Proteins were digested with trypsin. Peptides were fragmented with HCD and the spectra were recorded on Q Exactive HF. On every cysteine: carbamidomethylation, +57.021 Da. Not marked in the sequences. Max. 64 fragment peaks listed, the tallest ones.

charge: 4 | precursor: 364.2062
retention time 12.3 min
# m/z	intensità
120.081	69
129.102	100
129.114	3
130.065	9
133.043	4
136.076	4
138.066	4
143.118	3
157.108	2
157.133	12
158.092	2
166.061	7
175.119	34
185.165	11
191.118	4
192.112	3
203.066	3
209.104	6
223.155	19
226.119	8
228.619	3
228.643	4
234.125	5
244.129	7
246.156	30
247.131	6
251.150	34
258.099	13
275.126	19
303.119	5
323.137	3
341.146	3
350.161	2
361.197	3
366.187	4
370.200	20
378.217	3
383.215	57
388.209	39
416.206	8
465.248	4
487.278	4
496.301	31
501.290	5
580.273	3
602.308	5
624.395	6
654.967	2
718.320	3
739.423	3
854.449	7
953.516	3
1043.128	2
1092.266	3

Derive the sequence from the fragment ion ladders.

Precursor: m/z 364.2062; charge: 4+; neutral mass: 1452.796 Da.

y ions in order from the C-terminus, measured from water plus a proton (19.018):
y1 175.119: +156.101 = R
y2 246.156: +71.037 = A
y3 383.215: +137.059 = H
y4 496.301: +113.086 = L/I
y5 624.395: +128.094 = K
y6 739.423: +115.028 = D
y7 854.449: +115.026 = D
y8 953.516: +99.067 = V
Interval from the last y ion to the full peptide (MH+): 500.29 = an unassigned stretch

Starting from a proton (1.007), the b series reads from the N-terminus:
b2 251.150: +250.143 = possibly H + L/I (order not shown)
b3 388.209: +137.059 = H
b4 501.290: +113.081 = L/I

So far the sequence reads [250.143 Da]HLVDDKLHAR, with masses in place of the unread parts. Leu and Ile weigh the same, so both are written L.

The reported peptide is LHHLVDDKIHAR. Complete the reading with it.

The gap of 250.143 is LH, calculated 250.143.
Peptide mass: 1452.795 Da (calculated).

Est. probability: 99%
Fragment matches:
  175.12 y1 +R
  246.16 y2 +A
  383.22 y3 +H
  192.11 y3²⁺
  496.30 y4 +I
  624.40 y5 +K
  739.42 y6 +D
  854.45 y7 +D
  953.52 y8 +V
  251.15 b2 +LH
  388.21 b3 +H
  501.29 b4 +L
  157.11 y1-H2O
  158.09 y1-NH3
  366.19 y3-NH3
  370.20 b3-H2O
  223.16 a2
  209.10 int. HA
  244.13 int. DK
  247.13 int. HH-CO
  275.13 int. HH
  465.25 int. HLVD
  487.28 int. HHLV
  129.11 Imm-R